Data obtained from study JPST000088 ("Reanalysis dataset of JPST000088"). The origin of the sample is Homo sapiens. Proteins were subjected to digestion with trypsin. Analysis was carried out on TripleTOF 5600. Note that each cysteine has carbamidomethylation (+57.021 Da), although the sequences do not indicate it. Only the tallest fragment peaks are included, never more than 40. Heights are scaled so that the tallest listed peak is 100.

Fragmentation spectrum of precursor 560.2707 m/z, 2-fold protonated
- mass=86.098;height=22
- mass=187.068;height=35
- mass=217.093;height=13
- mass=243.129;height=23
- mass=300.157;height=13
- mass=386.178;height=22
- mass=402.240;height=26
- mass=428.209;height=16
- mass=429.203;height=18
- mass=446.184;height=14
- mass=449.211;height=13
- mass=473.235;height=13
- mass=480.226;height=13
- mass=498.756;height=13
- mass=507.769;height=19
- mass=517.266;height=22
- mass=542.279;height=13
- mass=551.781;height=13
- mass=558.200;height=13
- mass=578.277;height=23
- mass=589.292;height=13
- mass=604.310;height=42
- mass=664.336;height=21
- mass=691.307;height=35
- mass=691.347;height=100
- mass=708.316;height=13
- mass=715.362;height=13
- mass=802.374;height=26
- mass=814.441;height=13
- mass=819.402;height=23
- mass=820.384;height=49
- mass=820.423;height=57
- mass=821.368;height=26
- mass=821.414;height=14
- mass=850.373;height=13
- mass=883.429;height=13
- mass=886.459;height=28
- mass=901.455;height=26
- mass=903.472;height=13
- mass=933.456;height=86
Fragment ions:
86.098  L/I immonium
187.068  b(2)+
300.157  b(3)+
402.240  y(3)+
429.203  b(4)+
517.266  y(4)+
604.310  y(5)+
691.347  y(6)+
802.374  y(7)-H2O+
820.384  y(7)+
933.456  y(8)+
Candidates, best first:
1. GELESSDQVR - secure
Theoretical neutral mass: 1118.5204 Da; Precursor error: +5.8 ppm; Share of listed intensity explained: 45%; From protein: Ribosome-binding protein 1 (RRBP1, Q9P2E9); Residues: 1186-1195; Protein's organism: Homo sapiens; Observed mass: 1118.527 Da